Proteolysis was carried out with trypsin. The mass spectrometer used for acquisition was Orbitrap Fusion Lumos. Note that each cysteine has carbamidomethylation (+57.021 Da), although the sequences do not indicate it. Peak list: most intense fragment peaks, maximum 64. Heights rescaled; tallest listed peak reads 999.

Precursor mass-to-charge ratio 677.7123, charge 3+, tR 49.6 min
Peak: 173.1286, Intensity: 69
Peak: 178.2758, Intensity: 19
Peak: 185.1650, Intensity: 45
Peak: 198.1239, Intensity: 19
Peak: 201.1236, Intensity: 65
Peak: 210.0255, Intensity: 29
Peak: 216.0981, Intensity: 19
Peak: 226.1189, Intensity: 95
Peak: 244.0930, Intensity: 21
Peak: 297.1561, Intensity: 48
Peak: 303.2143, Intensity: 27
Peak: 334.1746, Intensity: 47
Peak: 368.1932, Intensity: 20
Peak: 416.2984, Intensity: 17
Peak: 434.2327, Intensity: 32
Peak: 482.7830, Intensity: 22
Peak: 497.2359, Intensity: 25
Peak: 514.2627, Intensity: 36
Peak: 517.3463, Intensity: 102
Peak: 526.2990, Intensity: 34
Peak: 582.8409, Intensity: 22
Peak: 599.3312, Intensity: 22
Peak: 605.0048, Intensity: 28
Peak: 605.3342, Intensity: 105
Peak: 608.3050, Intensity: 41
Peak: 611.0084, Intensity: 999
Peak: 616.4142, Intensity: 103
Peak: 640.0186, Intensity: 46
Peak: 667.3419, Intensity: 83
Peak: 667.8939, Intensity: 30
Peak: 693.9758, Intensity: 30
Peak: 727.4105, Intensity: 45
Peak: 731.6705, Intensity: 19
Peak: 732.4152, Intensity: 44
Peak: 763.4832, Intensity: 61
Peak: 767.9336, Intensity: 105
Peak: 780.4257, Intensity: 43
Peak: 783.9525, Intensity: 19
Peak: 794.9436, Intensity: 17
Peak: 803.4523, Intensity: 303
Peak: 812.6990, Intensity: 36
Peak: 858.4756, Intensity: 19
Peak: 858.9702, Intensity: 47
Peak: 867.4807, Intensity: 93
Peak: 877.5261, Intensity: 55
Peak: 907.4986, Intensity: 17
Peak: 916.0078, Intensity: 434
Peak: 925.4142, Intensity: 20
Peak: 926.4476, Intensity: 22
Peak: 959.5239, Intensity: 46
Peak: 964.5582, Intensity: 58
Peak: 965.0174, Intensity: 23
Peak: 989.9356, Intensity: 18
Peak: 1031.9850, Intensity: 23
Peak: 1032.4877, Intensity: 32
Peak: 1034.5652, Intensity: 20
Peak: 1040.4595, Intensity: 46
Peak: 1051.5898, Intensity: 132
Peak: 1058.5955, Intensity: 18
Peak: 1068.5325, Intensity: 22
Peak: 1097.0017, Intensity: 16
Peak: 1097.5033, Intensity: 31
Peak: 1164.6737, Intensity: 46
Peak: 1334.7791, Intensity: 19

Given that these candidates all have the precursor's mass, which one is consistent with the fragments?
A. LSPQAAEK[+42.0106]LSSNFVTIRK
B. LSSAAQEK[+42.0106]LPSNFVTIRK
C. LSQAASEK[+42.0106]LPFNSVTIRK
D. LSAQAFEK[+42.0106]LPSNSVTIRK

LSPQAAEK[+42.0106]LSSNFVTIRK, labeled A. Count of matched b and y ions: 22 for A, 11 for B, 9 for C and 7 for D.

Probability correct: 90%
What each peak is: 173.13 a2, 198.12 PQ-CO internal, 201.12 b2, 226.12 PQ internal, 297.16 PQA internal, 303.21 y2, 368.19 PQAA internal, 416.30 y3, 434.23 b8 2+, 482.78 y8 2+, 497.24 PQAAE internal, 517.35 y4, 526.30 y9 2+, 582.84 y10 2+, 611.01 y16 3+, 616.41 y5, 640.02 y17 3+, 667.34 PQAAEK[+42.0106] internal, 667.89 y11 2+, 732.42 y12 2+, 763.48 y6, 767.93 y13 2+, 794.94 y14-NH3 2+, 803.45 y14 2+, 858.48 y15-H2O 2+, 858.97 y15-NH3 2+, 867.48 y15 2+, 877.53 y7, 907.50 y16-NH3 2+, 916.01 y16 2+, 959.52 y17 2+, 964.56 y8, 1034.57 y9-NH3, 1051.59 y9, 1164.67 y10, 1334.78 y11